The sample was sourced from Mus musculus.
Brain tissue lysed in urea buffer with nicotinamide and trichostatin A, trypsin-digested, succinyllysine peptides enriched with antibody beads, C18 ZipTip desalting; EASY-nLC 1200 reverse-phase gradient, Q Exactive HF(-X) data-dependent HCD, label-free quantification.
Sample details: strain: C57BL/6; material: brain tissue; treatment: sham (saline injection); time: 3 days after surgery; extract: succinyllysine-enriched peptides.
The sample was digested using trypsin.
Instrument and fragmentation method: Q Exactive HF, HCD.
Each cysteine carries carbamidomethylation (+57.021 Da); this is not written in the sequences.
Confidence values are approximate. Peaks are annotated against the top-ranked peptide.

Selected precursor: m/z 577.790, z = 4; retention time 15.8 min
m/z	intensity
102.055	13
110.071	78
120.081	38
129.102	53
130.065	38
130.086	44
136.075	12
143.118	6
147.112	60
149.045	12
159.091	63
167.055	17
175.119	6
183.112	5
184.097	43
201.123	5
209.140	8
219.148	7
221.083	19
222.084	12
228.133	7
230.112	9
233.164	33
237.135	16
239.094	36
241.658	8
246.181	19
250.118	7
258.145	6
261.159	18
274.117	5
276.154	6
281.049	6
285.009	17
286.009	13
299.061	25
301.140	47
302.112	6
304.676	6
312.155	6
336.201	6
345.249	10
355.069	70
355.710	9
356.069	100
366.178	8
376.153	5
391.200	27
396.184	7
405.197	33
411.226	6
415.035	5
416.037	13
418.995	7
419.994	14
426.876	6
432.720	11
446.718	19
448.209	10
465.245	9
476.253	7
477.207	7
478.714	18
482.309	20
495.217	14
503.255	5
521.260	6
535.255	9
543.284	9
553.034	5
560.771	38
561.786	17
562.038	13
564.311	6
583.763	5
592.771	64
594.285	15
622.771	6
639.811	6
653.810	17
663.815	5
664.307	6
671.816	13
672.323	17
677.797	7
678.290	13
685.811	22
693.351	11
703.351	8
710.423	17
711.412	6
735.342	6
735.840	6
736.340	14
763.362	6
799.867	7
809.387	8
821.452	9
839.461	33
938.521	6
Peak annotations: y1 +K = 147.112, y2 +V = 246.181, y3 +V = 345.249, y4 +H = 482.309, y4++ = 241.658, y5 +K[Succinyl] = 710.423, y5++ = 355.710, y6 +E = 839.461, y7 +V = 938.521, b4 = 543.284, b5 +E = 672.323, b6 +H = 809.387, b6++ = 405.197, b7++ +M[Oxidation] = 478.714, b8++ +I = 535.255, b9++ +D = 592.771, b10++ +W = 685.811, b11++ +V = 735.342, b12++ +E = 799.867, y1-H2O = 129.102, y1-NH3 = 130.086, y6-H2O = 821.452, y6-H2O++ = 411.226, b9-H2O++ = 583.763, parent-CH4SO++++ = 561.786, int. HVV = 336.201, int. M[Oxidation]ID = 376.153, int. K[Succinyl]HV = 465.245, int. EK[Succinyl]H-H2O = 477.207, int. EK[Succinyl]H = 495.217, int. K[Succinyl]HVV = 564.311, int. VEK[Succinyl]H = 594.285, imm E = 102.055, imm H = 110.071, imm W = 159.091, parent-CH4SO++++ 13C = 562.038, b11++ 13C = 735.840
Proposed sequence: RKEEEHM[Oxidation]IDWVEK[Succinyl]HVVK
How sure: confident
Molecular formula: C101H158N28O32S; Monoisotopic mass: 2307.1318 Da; Cleavages seen: 13 of 16; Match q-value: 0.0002; Species: Mus musculus; Observed mass: 2307.131 Da; Order taken from the database: R1-E4